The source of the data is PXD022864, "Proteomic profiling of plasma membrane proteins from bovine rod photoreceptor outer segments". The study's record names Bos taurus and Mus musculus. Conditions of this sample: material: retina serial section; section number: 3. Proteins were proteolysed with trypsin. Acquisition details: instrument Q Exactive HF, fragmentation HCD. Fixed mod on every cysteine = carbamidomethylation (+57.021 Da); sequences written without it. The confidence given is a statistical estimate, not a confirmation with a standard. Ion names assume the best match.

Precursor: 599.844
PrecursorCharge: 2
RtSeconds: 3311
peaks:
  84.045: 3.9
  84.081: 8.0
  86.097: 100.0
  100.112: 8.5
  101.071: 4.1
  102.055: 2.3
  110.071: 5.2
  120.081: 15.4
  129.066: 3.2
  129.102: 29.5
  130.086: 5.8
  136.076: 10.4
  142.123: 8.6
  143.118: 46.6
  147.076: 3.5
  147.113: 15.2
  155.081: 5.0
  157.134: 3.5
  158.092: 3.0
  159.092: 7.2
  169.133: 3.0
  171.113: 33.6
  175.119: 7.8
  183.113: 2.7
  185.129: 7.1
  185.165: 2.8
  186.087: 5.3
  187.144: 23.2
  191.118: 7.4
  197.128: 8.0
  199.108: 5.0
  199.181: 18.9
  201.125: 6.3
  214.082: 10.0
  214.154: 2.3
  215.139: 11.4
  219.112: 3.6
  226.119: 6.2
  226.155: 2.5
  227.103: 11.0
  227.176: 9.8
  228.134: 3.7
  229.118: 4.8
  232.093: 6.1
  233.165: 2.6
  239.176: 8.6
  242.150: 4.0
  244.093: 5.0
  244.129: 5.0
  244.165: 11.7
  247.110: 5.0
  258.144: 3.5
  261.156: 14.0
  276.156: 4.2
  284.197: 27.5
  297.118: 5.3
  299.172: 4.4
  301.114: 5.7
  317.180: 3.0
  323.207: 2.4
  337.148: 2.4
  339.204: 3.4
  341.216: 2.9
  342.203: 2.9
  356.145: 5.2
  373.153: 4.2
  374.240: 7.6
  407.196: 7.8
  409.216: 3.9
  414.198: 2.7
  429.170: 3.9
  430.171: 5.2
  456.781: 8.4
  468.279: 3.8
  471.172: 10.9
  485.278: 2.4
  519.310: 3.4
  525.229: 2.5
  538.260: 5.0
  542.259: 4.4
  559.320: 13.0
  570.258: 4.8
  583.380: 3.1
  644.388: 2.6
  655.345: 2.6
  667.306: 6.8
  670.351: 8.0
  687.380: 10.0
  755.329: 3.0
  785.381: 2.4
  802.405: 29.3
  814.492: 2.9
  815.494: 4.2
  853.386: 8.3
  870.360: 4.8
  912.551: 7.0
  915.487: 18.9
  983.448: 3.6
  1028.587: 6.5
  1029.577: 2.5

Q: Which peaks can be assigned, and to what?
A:
84.045 Q-NH3 immonium
84.081 K-NH3 immonium
86.097 L/I immonium
101.071 Q immonium
129.102 y1-H2O
130.086 y1-NH3
143.118 a2
147.113 y1
158.092 internal QG-CO
171.113 b2
186.087 internal QG
199.181 internal IL-CO
201.125 internal LD-CO
214.154 internal QL-CO
227.176 internal IL
228.134 internal LN
229.118 internal LD
242.150 internal QL
244.093 internal DQ
244.129 y2-NH3
261.156 y2
284.197 b3
299.172 internal GQL
301.114 internal DQG
342.203 internal LLD
374.240 y3
414.198 internal LDQG
429.170 internal DQGQ
559.320 y5
670.351 y6-NH3
687.380 y6
785.381 y7-NH3
802.405 y7
915.487 y8

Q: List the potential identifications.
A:
1. GILLDQGQLNK [confident, 99%]

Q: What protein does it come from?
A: Clathrin heavy chain 1 (CLTC, P49951, Bos taurus), residues 419 to 429 (other genes whose proteins hold it: 2).

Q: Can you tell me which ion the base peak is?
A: The peak at m/z 86.097 is assigned to L/I immonium, which represents the immonium ion of leucine or isoleucine.